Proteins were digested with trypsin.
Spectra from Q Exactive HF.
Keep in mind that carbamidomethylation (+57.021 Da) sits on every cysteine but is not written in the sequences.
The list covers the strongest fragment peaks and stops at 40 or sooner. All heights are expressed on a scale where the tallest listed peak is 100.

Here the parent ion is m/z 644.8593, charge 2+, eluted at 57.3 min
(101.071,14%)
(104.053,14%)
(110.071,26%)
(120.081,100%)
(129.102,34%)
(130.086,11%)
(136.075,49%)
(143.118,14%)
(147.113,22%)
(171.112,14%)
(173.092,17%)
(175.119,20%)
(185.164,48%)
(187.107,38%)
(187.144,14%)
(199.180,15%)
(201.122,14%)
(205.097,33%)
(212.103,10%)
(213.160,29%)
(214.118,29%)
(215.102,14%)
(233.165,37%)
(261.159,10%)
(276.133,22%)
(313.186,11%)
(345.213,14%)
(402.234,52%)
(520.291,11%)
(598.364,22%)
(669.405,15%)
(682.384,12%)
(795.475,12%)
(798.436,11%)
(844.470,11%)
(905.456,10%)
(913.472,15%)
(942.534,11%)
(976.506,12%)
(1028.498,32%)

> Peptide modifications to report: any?
Negative.

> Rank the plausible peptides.
FGAAFLSLHPTK
P(correct): 99%

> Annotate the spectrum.
imm. H 110.071, imm. F 120.081, y1-H2O 129.102, y1-NH3 130.086, y1 147.113, b2 205.097, b3 276.133, y3 345.213, y6 682.384, y7 795.475, y8 942.534

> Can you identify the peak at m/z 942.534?
At m/z 942.534: y8, corresponding to the last 8 residues (FLSLHPTK), charge 1+.

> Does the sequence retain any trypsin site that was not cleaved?
Missed sites: 0.